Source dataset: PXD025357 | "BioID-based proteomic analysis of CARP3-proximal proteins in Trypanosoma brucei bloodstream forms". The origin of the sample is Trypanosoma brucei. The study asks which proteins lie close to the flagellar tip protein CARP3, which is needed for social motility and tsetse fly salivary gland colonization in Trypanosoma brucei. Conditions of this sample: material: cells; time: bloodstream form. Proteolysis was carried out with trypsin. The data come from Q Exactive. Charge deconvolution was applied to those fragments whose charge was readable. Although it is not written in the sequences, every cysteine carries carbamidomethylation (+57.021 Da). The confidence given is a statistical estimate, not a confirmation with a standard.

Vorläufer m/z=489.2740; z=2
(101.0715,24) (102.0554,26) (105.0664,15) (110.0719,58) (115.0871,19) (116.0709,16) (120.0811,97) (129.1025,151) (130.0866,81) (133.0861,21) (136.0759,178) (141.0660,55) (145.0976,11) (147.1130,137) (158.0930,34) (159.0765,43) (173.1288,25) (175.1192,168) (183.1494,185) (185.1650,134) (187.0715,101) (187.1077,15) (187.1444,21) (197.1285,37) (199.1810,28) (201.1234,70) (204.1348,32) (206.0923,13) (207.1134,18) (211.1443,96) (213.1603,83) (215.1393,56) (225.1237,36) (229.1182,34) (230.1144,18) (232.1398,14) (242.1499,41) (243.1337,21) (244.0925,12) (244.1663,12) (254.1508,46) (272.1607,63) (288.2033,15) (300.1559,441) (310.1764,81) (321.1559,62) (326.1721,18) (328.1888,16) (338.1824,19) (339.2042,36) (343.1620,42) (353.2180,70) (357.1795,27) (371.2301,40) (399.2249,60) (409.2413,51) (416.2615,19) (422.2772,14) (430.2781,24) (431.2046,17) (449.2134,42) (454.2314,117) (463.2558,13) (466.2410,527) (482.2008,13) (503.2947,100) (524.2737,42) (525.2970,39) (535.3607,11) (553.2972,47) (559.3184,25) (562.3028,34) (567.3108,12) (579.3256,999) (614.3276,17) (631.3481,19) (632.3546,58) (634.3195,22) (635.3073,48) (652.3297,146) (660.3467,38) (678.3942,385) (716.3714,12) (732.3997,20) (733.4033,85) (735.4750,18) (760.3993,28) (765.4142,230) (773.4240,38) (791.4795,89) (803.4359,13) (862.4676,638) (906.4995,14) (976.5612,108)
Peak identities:
y1 +R 175.1192
y2 +Y 338.1824
y4 +GA 466.2410
y5 +I 579.3256
y6 +V 678.3942
y7 +L 791.4795
y8 +D 906.4995
b2 +AD 187.0715
b3 +L 300.1559
b4 +V 399.2249
b8 803.4359
y1-NH3 158.0930
y2-NH3 321.1559
y4-NH3 449.2134
y5-NH3 562.3028
a2 159.0765
a3 272.1607
a4 371.2301
int LV-CO 185.1650
int DL-CO 201.1234
int LV 213.1603
int DL 229.1182
int IGA 242.1499
int DLV 328.1888
imm Y 136.0759
Interpretation: ADLVIGAYR
How sure: secure
Runners-up: none in contention
Mods: none | Monoisotopic mass: 976.5342 Da | Precursor error: -0.7 ppm | Bonds covered: 7 of 8